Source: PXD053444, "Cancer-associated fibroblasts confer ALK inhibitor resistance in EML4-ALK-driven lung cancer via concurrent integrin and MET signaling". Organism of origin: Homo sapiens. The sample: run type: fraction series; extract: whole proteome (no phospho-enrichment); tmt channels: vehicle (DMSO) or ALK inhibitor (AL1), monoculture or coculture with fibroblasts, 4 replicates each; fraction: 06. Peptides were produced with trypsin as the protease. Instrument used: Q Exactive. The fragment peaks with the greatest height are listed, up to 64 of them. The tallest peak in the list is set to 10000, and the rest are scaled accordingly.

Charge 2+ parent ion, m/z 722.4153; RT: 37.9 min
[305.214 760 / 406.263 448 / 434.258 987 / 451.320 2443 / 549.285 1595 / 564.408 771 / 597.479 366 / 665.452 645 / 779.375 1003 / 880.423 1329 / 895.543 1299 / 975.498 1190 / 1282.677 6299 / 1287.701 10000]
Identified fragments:
451.32,y(1)
564.41,y(2)
665.45,y(3)
895.54,y(5)
434.26,b(1)
549.29,b(2)
779.38,b(4)
880.42,b(5)
975.50,b(6)-18
406.26,a(1)
305.21,tag ion
Best match: [TMTpro]-EDTETIK[TMTpro]
Chance of being right: 0.90
Runners-up: [TMTpro]-EDTETLK[TMTpro] (0.05)
Modifications: a TMTpro tag on the N-terminus and a TMTpro tag on K7 | Molecular formula: C50[13C]14H108N10[15N]4O22 | Theoretical neutral mass: 1442.8114 Da | Precursor mass error: +3.2 ppm | Share of listed intensity explained: 43% | Cleavages seen: 5 of 6 | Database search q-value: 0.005 | Observed mass: 1442.816 Da